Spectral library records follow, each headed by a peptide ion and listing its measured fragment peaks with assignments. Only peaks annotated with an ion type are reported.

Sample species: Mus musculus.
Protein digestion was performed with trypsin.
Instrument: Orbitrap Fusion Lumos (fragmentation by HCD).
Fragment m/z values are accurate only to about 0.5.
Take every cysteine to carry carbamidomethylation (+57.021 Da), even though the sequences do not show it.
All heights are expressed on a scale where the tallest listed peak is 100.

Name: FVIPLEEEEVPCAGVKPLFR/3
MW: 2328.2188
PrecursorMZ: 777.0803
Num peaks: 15
120.15 38 F immonium
175.16 19 y1
219.16 65 a2
247.09 62 b2
524.36 19 y9^2
572.79 53 y10^2
622.43 19 y11^2
657.43 87 y17^3
660.26 24 y5
751.62 21 y13^2
759.28 40 y6
816.03 26 y14^2
880.61 100 y15^2
937.16 44 y16^2
985.73 40 y17^2
Probability correct: 0.99